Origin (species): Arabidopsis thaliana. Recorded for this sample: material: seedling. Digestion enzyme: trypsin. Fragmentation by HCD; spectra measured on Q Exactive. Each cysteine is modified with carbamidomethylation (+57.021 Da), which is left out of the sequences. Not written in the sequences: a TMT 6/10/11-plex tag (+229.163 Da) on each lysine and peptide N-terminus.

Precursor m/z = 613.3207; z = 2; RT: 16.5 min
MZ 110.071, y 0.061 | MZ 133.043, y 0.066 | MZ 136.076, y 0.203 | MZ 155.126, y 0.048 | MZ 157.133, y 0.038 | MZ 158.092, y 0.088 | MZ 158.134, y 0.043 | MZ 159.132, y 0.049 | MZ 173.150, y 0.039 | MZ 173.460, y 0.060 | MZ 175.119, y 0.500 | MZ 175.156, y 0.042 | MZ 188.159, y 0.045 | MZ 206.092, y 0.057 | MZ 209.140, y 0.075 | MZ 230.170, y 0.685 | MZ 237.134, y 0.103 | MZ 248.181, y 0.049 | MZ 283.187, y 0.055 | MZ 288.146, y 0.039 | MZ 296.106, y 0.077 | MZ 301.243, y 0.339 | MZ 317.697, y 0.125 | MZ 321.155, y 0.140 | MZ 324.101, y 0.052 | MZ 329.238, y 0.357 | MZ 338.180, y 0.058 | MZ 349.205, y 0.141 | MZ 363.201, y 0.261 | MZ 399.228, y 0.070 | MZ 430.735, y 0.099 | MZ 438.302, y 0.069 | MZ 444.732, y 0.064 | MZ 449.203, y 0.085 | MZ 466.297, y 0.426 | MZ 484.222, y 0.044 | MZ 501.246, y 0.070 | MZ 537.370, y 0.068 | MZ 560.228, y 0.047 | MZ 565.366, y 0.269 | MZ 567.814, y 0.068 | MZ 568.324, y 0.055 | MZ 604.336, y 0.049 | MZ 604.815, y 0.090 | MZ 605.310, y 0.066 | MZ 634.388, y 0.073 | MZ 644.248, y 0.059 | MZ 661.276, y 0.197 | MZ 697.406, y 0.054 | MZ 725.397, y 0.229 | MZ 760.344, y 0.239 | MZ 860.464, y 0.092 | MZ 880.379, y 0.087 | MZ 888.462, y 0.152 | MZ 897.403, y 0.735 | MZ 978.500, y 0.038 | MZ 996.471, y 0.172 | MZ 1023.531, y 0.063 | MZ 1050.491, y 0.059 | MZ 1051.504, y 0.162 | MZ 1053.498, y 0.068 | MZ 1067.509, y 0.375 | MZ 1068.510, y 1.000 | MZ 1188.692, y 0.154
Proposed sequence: VHVCYYR 99%
Precursor mass error: -0.7 ppm
Cleavages seen: 6 of 6
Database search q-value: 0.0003
Precursor neutral mass: 1224.627 Da
Order not fixed by the main ion series: none
Fragment assignments: 110.071 = imm(H); 133.043 = imm(C(cam)); 136.076 = imm(Y); 158.092 = y1-NH3; 175.119 = y1; 209.140 = int. HV-CO; 230.170 = intact tag; 237.134 = int. HV; 296.106 = int. CY-CO; 301.243 = a1; 321.155 = y2-NH3; 324.101 = int. CY; 329.238 = b1; 338.180 = y2; 363.201 = b4++; 438.302 = a2; 444.732 = b5++; 449.203 = y6++; 466.297 = b2; 484.222 = y3-NH3; 501.246 = y3; 537.370 = a3; 560.228 = int. HVCY; 565.366 = b3; 644.248 = y4-NH3; 661.276 = y4; 697.406 = a4; 725.397 = b4; 760.344 = y5; 860.464 = a5; 880.379 = y6-NH3; 888.462 = b5; 897.403 = y6